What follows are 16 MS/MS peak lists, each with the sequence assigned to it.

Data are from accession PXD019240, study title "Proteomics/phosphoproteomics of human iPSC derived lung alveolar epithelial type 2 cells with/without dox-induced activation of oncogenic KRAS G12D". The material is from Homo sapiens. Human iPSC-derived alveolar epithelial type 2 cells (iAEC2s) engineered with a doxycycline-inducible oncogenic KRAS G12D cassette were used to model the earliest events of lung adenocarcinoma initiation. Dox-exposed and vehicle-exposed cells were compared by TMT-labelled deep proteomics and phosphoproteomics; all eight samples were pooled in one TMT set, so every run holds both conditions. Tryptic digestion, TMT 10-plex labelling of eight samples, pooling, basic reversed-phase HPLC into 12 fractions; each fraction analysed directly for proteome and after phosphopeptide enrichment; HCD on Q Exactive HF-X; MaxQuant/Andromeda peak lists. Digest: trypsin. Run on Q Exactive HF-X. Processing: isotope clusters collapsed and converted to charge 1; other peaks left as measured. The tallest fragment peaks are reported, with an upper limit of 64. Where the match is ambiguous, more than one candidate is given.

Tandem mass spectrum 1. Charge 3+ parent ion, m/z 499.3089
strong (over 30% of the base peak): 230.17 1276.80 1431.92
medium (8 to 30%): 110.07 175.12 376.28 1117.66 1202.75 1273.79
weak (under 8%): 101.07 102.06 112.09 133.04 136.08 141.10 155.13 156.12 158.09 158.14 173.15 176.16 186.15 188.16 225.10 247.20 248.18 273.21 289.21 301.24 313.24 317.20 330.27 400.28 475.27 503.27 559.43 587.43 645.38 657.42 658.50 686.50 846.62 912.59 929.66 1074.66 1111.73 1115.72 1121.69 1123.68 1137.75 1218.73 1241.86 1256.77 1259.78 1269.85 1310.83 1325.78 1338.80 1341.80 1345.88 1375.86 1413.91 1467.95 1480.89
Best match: (+229.16)-SGEM(+15.99)IK(+229.16)K(+229.16) (90%)
Molecular formula: C57[13C]12H121N12[15N]3O18S | Residues whose order the peaks leave open: G2-E3, I5-K6
Peak assignments:
376.28 → y1+
846.62 → y3+
317.20 → b1+
503.27 → b3+
929.66 → y4-CH4SO+
1115.72 → y6-CH4SO+
289.21 → a1+
475.27 → a3+
102.06 → imm E
230.17 → whole tag

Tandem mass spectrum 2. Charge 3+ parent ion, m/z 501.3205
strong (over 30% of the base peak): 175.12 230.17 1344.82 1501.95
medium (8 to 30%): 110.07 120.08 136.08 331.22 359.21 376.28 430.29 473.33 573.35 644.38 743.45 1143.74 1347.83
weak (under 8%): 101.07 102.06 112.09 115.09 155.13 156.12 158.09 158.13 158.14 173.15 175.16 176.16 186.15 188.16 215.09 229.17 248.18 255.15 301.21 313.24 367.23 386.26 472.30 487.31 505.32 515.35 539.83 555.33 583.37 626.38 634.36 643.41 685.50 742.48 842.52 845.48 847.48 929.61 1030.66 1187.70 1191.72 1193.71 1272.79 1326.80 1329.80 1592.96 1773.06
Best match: (+229.16)-ELTAVVQK(+229.16)R (99%)
Molecular formula: C61[13C]8H122N16[15N]2O18 | Residues whose order the peaks leave open: Q7-K8
Peak assignments:
175.12 → y1+
929.61 → y6+
1030.66 → y7+
1143.74 → y8+
359.21 → b1+
472.30 → b2+
573.35 → b3+
644.38 → b4+
743.45 → b5+
842.52 → b6+
158.09 → y1-NH3+
515.35 → y2-NH3+
643.41 → y3-NH3+
742.48 → y4-NH3+
555.33 → b3-H2O+
626.38 → b4-H2O+
331.22 → a1+
1501.95 → precursor+
101.07 → imm Q
102.06 → imm E
112.09 → imm R-NH3
230.17 → whole tag

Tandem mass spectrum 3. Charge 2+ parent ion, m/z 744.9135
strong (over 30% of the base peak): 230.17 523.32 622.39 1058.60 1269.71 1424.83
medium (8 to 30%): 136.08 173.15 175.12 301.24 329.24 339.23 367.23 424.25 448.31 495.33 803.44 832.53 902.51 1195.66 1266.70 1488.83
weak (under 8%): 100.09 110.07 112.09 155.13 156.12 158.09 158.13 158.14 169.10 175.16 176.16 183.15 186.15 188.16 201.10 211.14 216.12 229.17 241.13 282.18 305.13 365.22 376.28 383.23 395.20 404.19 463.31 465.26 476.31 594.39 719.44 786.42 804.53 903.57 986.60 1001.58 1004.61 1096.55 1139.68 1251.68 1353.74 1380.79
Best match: (+229.16)-HGVVPLATYM(+15.99)R (99%)
Molecular formula: C64[13C]4H110N17[15N]O17S | Residues whose order the peaks leave open: Y9-M10
Peak assignments:
175.12 → y1+
367.23 → b1+
424.25 → b2+
523.32 → b3+
622.39 → b4+
719.44 → b5+
832.53 → b6+
903.57 → b7+
1004.61 → b8+
158.09 → y1-NH3+
305.13 → y2-NH3+
803.44 → y7-CH4SO+
902.51 → y8-CH4SO+
1001.58 → y9-CH4SO+
1058.60 → y10-CH4SO+
986.60 → b8-H2O+
339.23 → a1+
495.33 → a3+
594.39 → a4+
804.53 → a6+
1488.83 → precursor+
282.18 → int PLA
383.23 → int PLAT
110.07 → imm H
112.09 → imm R-NH3
136.08 → imm Y
230.17 → whole tag

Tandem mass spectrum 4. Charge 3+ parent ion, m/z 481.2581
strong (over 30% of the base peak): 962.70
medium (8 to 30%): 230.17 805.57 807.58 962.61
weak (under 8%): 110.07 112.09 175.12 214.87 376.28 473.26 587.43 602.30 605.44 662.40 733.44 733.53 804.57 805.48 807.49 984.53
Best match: (+229.16)-NEEPVRSPER (90%)
Molecular formula: C57[13C]4H101N18[15N]O21 | Residues whose order the peaks leave open: N1-E2, P4-E9
Peak assignments:
175.12 → y1+
473.26 → b2+
602.30 → b3+
112.09 → imm R-NH3
230.17 → whole tag

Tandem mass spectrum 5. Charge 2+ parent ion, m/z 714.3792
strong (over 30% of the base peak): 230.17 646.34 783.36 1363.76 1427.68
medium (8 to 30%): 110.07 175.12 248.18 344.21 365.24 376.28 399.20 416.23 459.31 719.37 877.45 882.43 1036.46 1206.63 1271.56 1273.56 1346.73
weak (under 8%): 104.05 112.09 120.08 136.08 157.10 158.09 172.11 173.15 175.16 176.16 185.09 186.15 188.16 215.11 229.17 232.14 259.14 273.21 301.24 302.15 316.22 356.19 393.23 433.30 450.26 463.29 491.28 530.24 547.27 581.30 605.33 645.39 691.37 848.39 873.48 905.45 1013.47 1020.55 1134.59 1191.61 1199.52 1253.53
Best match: (+229.16)-NFNNWM(+15.99)K(+229.16) (90%)
Molecular formula: C59[13C]8H100N14[15N]2O16S | Residues whose order the peaks leave open: none
Peak assignments:
376.28 → y1+
344.21 → b1+
491.28 → b2+
605.33 → b3+
719.37 → b4+
905.45 → b5+
459.31 → y2-CH4SO+
645.39 → y3-CH4SO+
873.48 → y5-CH4SO+
1020.55 → y6-CH4SO+
316.22 → a1+
463.29 → a2+
691.37 → a4+
877.45 → a5+
104.05 → imm M
120.08 → imm F
230.17 → whole tag

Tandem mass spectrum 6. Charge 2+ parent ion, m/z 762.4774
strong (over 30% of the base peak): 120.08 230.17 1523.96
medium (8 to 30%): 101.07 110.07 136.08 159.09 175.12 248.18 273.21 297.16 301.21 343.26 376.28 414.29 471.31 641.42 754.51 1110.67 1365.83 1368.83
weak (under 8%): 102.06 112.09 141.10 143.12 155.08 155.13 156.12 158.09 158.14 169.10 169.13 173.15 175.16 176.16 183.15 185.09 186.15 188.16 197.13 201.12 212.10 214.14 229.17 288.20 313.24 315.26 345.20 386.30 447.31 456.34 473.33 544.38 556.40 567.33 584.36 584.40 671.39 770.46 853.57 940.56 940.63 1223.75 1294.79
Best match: (+229.16)-ALGLGLVSPAQLR (99%)
Molecular formula: C66[13C]4H123N18[15N]O18 | Residues whose order the peaks leave open: P9-Q11
Peak assignments:
175.12 → y1+
288.20 → y2+
584.36 → y5+
671.39 → y6+
770.46 → y7+
940.56 → y9+
1110.67 → y11+
1223.75 → y12+
301.21 → b1+
414.29 → b2+
471.31 → b3+
584.40 → b4+
641.42 → b5+
754.51 → b6+
853.57 → b7+
158.09 → y1-NH3+
567.33 → y5-NH3+
273.21 → a1+
386.30 → a2+
556.40 → a4+
1523.96 → precursor+
297.16 → int PAQ
101.07 → imm Q
112.09 → imm R-NH3
230.17 → whole tag

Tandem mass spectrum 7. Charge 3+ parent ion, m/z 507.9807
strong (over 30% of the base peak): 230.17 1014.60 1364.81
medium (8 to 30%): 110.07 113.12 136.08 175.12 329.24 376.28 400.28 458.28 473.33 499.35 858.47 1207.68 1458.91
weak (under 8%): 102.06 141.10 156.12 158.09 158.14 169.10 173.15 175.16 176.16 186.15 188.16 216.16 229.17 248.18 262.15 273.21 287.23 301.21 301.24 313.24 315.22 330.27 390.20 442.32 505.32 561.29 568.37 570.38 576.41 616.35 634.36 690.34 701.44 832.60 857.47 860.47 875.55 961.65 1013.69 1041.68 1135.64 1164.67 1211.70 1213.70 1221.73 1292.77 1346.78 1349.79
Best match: (+229.16)-AMEEK(+229.16)VK(+229.16) (90%)
Molecular formula: C59[13C]12H123N12[15N]3O18S | Residues whose order the peaks leave open: M2-E3, K5-V6
Peak assignments:
376.28 → y1+
832.60 → y3+
961.65 → y4+
1221.73 → y6+
301.21 → b1+
561.29 → b3+
690.34 → b4+
273.21 → a1+
102.06 → imm E
230.17 → whole tag

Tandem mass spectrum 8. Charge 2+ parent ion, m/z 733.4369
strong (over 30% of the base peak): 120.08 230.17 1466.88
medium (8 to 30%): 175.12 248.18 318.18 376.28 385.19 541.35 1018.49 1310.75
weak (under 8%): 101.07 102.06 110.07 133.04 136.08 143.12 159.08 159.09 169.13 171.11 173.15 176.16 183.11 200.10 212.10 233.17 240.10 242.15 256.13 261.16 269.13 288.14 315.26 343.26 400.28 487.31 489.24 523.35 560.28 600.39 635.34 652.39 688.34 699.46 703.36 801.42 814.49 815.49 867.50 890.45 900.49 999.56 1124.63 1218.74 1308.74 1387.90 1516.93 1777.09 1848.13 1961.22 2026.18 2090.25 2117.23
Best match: (+229.16)-LGSLVDEFK(+229.16) (99%)
Molecular formula: C62[13C]8H114N12[15N]2O19 | Residues whose order the peaks leave open: none
Peak assignments:
376.28 → y1+
523.35 → y2+
652.39 → y3+
343.26 → b1+
400.28 → b2+
487.31 → b3+
600.39 → b4+
699.46 → b5+
814.49 → b6+
315.26 → a1+
102.06 → imm E
120.08 → imm F
230.17 → whole tag

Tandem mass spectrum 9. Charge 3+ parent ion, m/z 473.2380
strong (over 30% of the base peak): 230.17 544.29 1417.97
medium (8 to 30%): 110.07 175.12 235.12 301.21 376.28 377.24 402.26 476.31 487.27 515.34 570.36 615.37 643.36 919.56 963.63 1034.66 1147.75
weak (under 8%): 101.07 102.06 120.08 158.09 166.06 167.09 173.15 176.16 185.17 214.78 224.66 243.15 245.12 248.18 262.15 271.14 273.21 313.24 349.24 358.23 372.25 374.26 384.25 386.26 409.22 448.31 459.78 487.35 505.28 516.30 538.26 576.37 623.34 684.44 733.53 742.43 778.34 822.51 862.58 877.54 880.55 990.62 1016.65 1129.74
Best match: (+229.16)-FVM(+15.99)QEEFSR (90%)
Molecular formula: C60[13C]4H97N14[15N]O19S | Residues whose order the peaks leave open: Q4-E5
Peak assignments:
175.12 → y1+
262.15 → y2+
409.22 → y3+
538.26 → y4+
377.24 → b1+
476.31 → b2+
623.34 → b3+
158.09 → y1-NH3+
245.12 → y2-NH3+
778.34 → y6-NH3+
349.24 → a1+
448.31 → a2+
101.07 → imm Q
102.06 → imm E
120.08 → imm F
230.17 → whole tag

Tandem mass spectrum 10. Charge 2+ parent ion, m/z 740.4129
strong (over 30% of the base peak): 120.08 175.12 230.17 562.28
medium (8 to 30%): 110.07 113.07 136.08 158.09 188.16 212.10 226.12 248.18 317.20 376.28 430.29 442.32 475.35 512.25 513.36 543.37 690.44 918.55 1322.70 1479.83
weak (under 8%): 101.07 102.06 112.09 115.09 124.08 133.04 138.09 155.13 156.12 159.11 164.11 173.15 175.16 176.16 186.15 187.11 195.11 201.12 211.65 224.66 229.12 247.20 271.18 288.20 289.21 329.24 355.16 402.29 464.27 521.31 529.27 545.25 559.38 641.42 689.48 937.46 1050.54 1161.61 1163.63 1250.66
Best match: (+229.16)-SLLFLDNC(+57.02)LR (99%)
Molecular formula: C63[13C]4H111N16[15N]O18S | Residues whose order the peaks leave open: L5-D6, N7-C8
Peak assignments:
175.12 → y1+
288.20 → y2+
562.28 → y4+
937.46 → y7+
1050.54 → y8+
1163.63 → y9+
317.20 → b1+
430.29 → b2+
543.37 → b3+
690.44 → b4+
918.55 → b6+
158.09 → y1-NH3+
271.18 → y2-NH3+
545.25 → y4-NH3+
289.21 → a1+
402.29 → a2+
1479.83 → precursor+
112.09 → imm R-NH3
120.08 → imm F
133.04 → imm C(cam)
230.17 → whole tag

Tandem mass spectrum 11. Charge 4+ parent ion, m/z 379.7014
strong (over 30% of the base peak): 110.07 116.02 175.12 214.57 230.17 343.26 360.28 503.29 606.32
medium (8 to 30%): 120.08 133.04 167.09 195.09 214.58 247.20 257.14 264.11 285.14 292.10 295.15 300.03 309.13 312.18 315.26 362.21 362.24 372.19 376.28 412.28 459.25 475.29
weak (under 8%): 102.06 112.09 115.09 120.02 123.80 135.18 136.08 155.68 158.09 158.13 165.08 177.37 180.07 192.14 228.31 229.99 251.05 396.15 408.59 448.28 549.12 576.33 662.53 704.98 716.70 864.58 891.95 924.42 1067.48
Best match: (+229.16)-LC(+57.02)VNGHFFHR (99%)
Molecular formula: C66[13C]4H103N20[15N]O15S | Residues whose order the peaks leave open: V3-G5
Peak assignments:
175.12 → y1+
312.18 → y2+
459.25 → y3+
606.32 → y4+
372.19 → y5++
343.26 → b1+
503.29 → b2+
158.09 → y1-NH3+
295.15 → y2-NH3+
315.26 → a1+
475.29 → a2+
167.09 → int GH-CO
195.09 → int GH
257.14 → int HF-CO
285.14 → int HF
309.13 → int NGH
110.07 → imm H
112.09 → imm R-NH3
120.08 → imm F
133.04 → imm C(cam)
230.17 → whole tag

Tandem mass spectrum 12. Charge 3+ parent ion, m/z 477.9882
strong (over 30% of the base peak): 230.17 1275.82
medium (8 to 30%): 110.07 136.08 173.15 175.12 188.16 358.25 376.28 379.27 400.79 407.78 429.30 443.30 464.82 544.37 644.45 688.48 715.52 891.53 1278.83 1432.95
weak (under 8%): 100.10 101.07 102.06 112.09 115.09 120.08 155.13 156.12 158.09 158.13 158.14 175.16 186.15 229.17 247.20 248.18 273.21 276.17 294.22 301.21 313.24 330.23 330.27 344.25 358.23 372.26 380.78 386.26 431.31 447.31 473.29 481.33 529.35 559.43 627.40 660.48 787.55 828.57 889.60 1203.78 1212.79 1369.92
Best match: (+229.16)-K(+229.16)TVTPAK(+229.16) (90%)
Molecular formula: C57[13C]12H121N12[15N]3O16 | Residues whose order the peaks leave open: none
Peak assignments:
376.28 → y1+
447.31 → y2+
544.37 → y3+
294.22 → b1++
688.48 → b2+
787.55 → b3+
429.30 → y2-H2O+
627.40 → y4-H2O+
559.43 → a1+
660.48 → a2+
230.17 → whole tag

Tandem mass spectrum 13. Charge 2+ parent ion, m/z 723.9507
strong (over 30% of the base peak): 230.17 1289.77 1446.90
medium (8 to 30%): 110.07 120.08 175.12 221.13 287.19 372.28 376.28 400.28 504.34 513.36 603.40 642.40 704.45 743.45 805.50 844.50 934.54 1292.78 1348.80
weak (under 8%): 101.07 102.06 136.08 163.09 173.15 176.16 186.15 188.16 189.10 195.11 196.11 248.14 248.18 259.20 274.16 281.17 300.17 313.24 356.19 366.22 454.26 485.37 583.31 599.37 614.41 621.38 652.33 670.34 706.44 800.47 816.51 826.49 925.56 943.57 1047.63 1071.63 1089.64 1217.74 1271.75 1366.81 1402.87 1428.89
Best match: (+229.16)-GLLETTVQK(+229.16) (99%)
Molecular formula: C59[13C]8H117N13[15N]2O19 | Residues whose order the peaks leave open: none
Peak assignments:
376.28 → y1+
504.34 → y2+
603.40 → y3+
704.45 → y4+
805.50 → y5+
934.54 → y6+
1047.63 → y7+
287.19 → b1+
400.28 → b2+
513.36 → b3+
642.40 → b4+
743.45 → b5+
844.50 → b6+
943.57 → b7+
1071.63 → b8+
826.49 → b6-H2O+
925.56 → b7-H2O+
259.20 → a1+
372.28 → a2+
485.37 → a3+
614.41 → a4+
816.51 → a6+
1446.90 → precursor+
101.07 → imm Q
102.06 → imm E
230.17 → whole tag

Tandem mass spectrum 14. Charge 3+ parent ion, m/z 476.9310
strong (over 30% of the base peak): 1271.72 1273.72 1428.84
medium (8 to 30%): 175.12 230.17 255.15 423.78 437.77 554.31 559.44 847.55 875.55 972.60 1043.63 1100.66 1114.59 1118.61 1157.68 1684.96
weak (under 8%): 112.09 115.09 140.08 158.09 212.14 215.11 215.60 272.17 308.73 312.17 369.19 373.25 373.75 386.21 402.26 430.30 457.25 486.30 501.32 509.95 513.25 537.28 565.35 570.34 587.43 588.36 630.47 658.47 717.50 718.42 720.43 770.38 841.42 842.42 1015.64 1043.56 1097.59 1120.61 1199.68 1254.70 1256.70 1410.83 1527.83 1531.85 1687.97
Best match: (+229.16)-TAVSVTQGGHSR (90%)
Molecular formula: C56[13C]4H102N19[15N]O20 | Residues whose order the peaks leave open: T1-A2, V5-Q7, G8-S11
Peak assignments:
175.12 → y1+
513.25 → y5+
402.26 → b2+
501.32 → b3+
588.36 → b4+
158.09 → y1-NH3+
570.34 → b4-H2O+
112.09 → imm R-NH3
230.17 → whole tag

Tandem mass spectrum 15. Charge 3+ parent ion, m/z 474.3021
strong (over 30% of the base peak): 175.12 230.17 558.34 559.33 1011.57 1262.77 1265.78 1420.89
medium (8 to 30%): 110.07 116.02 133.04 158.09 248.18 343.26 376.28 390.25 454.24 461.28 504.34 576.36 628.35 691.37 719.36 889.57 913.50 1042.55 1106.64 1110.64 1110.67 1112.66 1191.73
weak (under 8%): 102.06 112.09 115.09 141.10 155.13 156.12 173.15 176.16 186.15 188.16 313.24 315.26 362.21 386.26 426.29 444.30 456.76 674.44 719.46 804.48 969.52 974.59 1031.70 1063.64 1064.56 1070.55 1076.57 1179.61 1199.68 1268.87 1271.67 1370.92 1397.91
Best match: (+229.16)-C(+57.02)K(+229.16)GLGAK(+229.16) (85%)
Molecular formula: C54[13C]12H116N13[15N]3O15S | Residues whose order the peaks leave open: none
Peak assignments:
376.28 → y1+
504.34 → y3+
674.44 → y5+
1031.70 → y6+
804.48 → b3+
974.59 → b5+
362.21 → a1+
719.46 → a2+
1420.89 → precursor+
133.04 → imm C(cam)
230.17 → whole tag

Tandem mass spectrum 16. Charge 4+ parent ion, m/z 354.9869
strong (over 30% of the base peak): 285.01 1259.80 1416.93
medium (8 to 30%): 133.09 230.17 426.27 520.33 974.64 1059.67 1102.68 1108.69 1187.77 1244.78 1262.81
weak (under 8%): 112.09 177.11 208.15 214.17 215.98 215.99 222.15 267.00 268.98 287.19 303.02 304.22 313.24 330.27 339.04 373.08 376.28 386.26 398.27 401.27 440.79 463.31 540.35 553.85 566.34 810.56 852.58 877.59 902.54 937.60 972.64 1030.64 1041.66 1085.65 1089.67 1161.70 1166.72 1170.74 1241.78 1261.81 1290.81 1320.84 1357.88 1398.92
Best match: (+229.16)-GRPK(+229.16)GSK(+229.16) (90%)
Molecular formula: C54[13C]12H116N15[15N]3O15 | Residues whose order the peaks leave open: none
Peak assignments:
376.28 → y1+
463.31 → y2+
520.33 → y3+
877.59 → y4+
974.64 → y5+
287.19 → b1+
222.15 → b2++
540.35 → b3+
1041.66 → b6+
426.27 → b2-NH3+
440.79 → b4-NH3++
937.60 → b5-NH3+
1416.93 → precursor+
112.09 → imm R-NH3
230.17 → whole tag